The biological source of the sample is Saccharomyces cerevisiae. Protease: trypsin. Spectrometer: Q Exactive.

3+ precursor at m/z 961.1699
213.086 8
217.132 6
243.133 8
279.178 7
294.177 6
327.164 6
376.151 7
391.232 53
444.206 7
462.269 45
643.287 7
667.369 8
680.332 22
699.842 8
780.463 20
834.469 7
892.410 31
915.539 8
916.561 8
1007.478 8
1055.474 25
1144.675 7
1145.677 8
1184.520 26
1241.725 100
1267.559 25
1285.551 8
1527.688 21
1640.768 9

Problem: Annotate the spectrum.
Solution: 294.177 y2, 391.232 y3, 462.269 y4, 1144.675 y10, 1241.725 y11, 680.332 b6, 892.410 b8, 1055.474 b9, 1184.520 b10, 1285.551 b11, 643.287 b11^2, 1527.688 b13, 1640.768 b14, 217.132 b4-H2O^2, 1267.559 b11-H2O, 213.086 int. PD, 243.133 int. LE, 327.164 int. PTQ, 376.151 int. PDY, 1145.677 y10+i

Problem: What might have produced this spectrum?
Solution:
1. SLHLDNPDYETLELPTQLNLLAPFK (0.99)

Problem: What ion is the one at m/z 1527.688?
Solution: The signal at m/z 1527.688 corresponds to b13, namely the first 13 residues (SLHLDNPDYETLE), charge 1+.

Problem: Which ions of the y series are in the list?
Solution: y2, y3, y4, y10 and y11.